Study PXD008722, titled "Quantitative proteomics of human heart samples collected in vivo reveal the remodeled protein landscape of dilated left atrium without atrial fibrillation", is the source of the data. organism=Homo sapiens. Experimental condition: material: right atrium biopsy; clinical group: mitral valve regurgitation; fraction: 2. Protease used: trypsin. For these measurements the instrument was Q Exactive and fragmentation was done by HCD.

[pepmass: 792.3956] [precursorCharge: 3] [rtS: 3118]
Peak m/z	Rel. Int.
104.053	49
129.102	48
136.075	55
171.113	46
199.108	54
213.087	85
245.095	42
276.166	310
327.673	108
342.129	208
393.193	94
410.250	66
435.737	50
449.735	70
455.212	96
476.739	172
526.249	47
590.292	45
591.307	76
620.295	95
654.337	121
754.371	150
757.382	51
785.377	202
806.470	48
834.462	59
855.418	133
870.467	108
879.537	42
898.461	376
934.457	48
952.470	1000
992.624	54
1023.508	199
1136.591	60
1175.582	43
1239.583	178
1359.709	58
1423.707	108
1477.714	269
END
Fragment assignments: y2 +TR 276.166, y5 +SLD 591.307, y6 +Y 754.371, y7 +T 855.418, y8 +P 952.470, y8(2+) 476.739, y9 +A 1023.508, y10 +L 1136.591, y13 +PDE 1477.714, b4 410.250, b6 +PM[+15.9949] 654.337, b6(2+) 327.673, b7 +M 785.377, b7(2+) 393.193, b8 +I 898.461, b8(2+) 449.735, b11 +PDE 1239.583, b11(2+) 620.295, b13 +LA 1423.707, y8-H2O 934.457, b8-CH4SO 834.462, b11-CH4SO 1175.582, b13-CH4SO 1359.709, a7 757.382, a8 870.467, internal PT-CO 171.113, internal PT 199.108, internal PD 213.087, internal PM[+15.9949] 245.095, internal PDE 342.129, internal IPDE 455.212, internal PDELA 526.249, immonium M 104.053, immonium Y 136.075
Proposed peptides: {"GRPVPM[+15.9949]MIPDELAPTYSLDTR": "98%"}
Chemical formula: C103H167N27O33S2 | Explained intensity: 94% | Backbone bonds with an ion: 11 of 20 | Taxon: Homo sapiens | Residues whose order the peaks leave open: G1-V4, P5-M6, P9-E11, S17-D19, T20-R21